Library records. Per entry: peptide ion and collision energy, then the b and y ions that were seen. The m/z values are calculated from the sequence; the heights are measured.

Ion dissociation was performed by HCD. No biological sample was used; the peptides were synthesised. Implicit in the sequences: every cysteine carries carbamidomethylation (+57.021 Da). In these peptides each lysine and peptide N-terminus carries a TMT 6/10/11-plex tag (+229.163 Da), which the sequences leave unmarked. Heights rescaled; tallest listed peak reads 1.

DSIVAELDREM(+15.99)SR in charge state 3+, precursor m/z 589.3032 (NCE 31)
347.669 / 1.000 = y5++ | 545.313 / 0.790 = b3 | 844.461 / 0.780 = b6 | 461.724 / 0.660 = y7++ | 679.362 / 0.660 = b10++
644.382 / 0.590 = b4 | 1072.572 / 0.530 = b8 | 715.419 / 0.480 = b5 | 175.119 / 0.290 = y1 | 345.197 / 0.240 = b1
711.356 / 0.220 = y12++ | 796.395 / 0.190 = b12++ | 752.879 / 0.180 = b11++ | 614.840 / 0.170 = b9++ | 409.186 / 0.140 = y3
432.229 / 0.140 = b2 | 538.229 / 0.110 = y4 | 262.151 / 0.100 = y2 | 667.840 / 0.040 = y11++

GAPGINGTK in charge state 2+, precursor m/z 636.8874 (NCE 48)
287.192 / 1.000 = b1 | 358.229 / 0.780 = b2 | 512.303 / 0.350 = b4 | 376.276 / 0.320 = y1 | 648.388 / 0.260 = y4
534.345 / 0.250 = y3 | 915.546 / 0.190 = y7 | 477.323 / 0.130 = y2 | 625.387 / 0.080 = b5 | 818.493 / 0.080 = y6
739.430 / 0.070 = b6 | 455.282 / 0.060 = b3 | 761.472 / 0.050 = y5 | 796.451 / 0.020 = b7

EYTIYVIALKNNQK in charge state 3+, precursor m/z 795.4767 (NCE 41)
376.276 / 1.000 = y1 | 359.213 / 0.950 = b1 | 623.324 / 0.910 = b3 | 736.408 / 0.820 = b4 | 899.471 / 0.690 = b5
522.276 / 0.490 = b2 | 998.540 / 0.420 = b6 | 732.420 / 0.340 = y4 | 504.334 / 0.240 = y2 | 1111.624 / 0.180 = b7
618.377 / 0.160 = y3 | 545.343 / 0.120 = y5++ | 637.403 / 0.120 = y7++ | 1089.678 / 0.120 = y5 | 693.945 / 0.110 = y8++
1273.799 / 0.110 = y7 | 1182.661 / 0.100 = b8 | 601.885 / 0.070 = y6++ | 825.011 / 0.070 = y10++ | 827.005 / 0.050 = b10++
1013.609 / 0.050 = y13++ | 1202.762 / 0.050 = y6 | 743.479 / 0.040 = y9++

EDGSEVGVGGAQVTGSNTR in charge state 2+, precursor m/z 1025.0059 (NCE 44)
747.336 / 1.000 = b5 | 474.240 / 0.820 = b2 | 359.213 / 0.740 = b1 | 903.426 / 0.670 = b7 | 175.119 / 0.490 = y1
618.293 / 0.480 = b4 | 846.404 / 0.370 = b6 | 531.261 / 0.230 = b3 | 534.263 / 0.200 = y5 | 1002.494 / 0.190 = b8
1203.608 / 0.190 = y13 | 1575.772 / 0.190 = y17 | 635.311 / 0.170 = y6 | 1047.518 / 0.170 = y11 | 1116.537 / 0.160 = b10
276.167 / 0.150 = y2 | 1059.516 / 0.140 = b9 | 1302.676 / 0.140 = y14 | 477.242 / 0.110 = y4 | 734.379 / 0.100 = y7
1187.574 / 0.090 = b11 | 390.210 / 0.070 = y3 | 1146.586 / 0.070 = y12 | 933.475 / 0.060 = y9 | 990.496 / 0.060 = y10
1431.719 / 0.050 = y15 | 862.438 / 0.040 = y8

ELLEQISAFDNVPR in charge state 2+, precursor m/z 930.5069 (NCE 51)
359.213 / 1.000 = b1 | 472.297 / 0.550 = b2 | 585.381 / 0.350 = b3 | 175.119 / 0.320 = y1 | 714.424 / 0.310 = b4
272.172 / 0.290 = y2 | 485.283 / 0.190 = y4 | 842.482 / 0.160 = b5 | 371.240 / 0.040 = y3